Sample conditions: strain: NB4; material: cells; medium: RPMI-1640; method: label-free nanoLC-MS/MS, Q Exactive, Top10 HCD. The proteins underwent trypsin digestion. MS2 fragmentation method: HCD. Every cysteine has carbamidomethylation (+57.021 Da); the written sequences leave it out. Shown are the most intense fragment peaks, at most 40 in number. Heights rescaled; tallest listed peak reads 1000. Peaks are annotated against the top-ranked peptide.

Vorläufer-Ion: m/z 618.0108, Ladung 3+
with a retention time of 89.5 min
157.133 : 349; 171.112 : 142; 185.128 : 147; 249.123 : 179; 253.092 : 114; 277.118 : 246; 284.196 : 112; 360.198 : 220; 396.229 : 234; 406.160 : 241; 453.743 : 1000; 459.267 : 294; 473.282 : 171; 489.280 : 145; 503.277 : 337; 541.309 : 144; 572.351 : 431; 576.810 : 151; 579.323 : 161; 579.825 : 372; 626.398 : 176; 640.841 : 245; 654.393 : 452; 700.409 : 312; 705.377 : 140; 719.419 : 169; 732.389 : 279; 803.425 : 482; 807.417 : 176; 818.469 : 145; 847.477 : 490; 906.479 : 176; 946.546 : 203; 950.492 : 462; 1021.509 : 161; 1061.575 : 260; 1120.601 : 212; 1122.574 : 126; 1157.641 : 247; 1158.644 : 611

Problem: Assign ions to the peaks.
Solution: y4 = 360.198; y5 +V = 459.267; y6 +L = 572.351; y7 +Q = 700.409; y8 +F = 847.477; y9 +V = 946.546; y10 +D = 1061.575; b5 = 541.309; b6 +I = 654.393; b7^2 +H = 396.229; b8 +D = 906.479; b8^2 = 453.743; b9^2 +V = 503.277; b10^2 +F = 576.810; b11^2 +Q = 640.841; a6 = 626.398; GL internal = 171.112; HD internal = 253.092; GLI internal = 284.196

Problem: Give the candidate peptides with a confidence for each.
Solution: DRVGLIHDVFQLVGAGR - very strong, 99%